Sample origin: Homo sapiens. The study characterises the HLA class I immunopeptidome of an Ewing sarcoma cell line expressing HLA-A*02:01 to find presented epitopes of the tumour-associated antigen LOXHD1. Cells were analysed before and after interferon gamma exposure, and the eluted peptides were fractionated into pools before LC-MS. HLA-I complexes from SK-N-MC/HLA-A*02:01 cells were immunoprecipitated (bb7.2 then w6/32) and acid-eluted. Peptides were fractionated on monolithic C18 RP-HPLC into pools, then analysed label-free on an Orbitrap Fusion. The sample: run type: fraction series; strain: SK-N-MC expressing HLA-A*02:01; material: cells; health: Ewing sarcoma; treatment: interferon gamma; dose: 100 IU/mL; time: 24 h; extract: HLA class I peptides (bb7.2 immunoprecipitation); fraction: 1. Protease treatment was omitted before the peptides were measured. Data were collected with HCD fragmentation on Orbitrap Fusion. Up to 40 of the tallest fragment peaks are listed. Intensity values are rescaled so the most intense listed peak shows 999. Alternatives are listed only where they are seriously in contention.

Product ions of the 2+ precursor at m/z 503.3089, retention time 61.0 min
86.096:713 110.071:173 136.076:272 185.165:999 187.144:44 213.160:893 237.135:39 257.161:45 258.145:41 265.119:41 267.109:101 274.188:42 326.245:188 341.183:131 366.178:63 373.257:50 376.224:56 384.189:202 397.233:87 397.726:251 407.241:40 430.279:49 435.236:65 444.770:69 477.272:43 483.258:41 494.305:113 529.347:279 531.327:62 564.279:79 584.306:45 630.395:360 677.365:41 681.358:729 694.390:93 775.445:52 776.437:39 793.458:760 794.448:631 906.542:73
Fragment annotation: y(2) 274.188; y(3) 373.257; y(5) 529.347; y(6) 630.395; y(7) 793.458; y(7)²⁺ 397.233; y(8) 906.542; b(2) 213.160; b(3) 376.224; b(4) 477.272; b(8)²⁺ 444.770; y(2)-NH3 257.161; y(7)-H2O 775.445; y(7)-NH3 776.437; a(2) 185.165; parent-H2O²⁺ 494.305; internal-TGV 258.145; internal-YT 265.119; L/I immonium 86.096; Y immonium 136.076
Suggested sequence: VLYTGVVRV (0.99)
Formula: C47H80N12O12; Intensity explained: 62%; Cleavages seen: 7 of 8; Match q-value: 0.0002; Source protein: Anaphase-promoting complex subunit 1 (ANAPC1, Q9H1A4); Measured neutral mass: 1004.603 Da; Order not fixed by the main ion series: G5-V6